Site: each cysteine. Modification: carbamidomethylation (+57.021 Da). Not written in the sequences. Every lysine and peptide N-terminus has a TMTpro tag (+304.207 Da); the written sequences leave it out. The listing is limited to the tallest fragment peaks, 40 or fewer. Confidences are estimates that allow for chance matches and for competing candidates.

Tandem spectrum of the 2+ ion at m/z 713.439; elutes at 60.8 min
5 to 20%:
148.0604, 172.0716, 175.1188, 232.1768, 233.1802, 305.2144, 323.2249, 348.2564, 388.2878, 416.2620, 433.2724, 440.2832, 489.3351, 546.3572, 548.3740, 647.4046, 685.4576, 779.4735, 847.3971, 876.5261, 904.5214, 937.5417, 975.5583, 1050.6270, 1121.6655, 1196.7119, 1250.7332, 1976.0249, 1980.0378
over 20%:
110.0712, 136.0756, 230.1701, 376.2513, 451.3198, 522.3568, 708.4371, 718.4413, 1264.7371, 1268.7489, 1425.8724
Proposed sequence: ALGTAWAK
Confidence in the match: 99%
Mods: only the fixed ones; Theoretical neutral mass: 1424.8637 Da; Share of listed intensity explained: 49%; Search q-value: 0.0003; Organism: Rattus norvegicus; Residues the ladder does not order: none
Labelled peaks:
  1425.87 precursor
  451.32 y1
  376.25 b1
  718.44 b5
  522.36 y2
  708.44 y3
  305.21 cleaved tag
  904.52 b6
  937.54 y6
  489.34 b2
  1050.63 y7
  975.56 b7
  647.40 b4
  546.36 b3
  779.47 y4
  348.26 a1
  876.53 a6

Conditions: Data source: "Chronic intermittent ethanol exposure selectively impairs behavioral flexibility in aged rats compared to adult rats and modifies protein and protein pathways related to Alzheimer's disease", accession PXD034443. Source species: Rattus norvegicus. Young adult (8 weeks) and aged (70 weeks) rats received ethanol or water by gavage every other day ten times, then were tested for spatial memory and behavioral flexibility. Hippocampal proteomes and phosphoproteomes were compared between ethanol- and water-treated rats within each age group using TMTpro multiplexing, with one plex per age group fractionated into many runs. Experimental condition: material: hippocampus; time: aged (70 weeks old at start); tmt mix: ethanol gavage and water gavage rats; fraction: 18. The sample was digested using trypsin. Spectrometer: Q Exactive HF.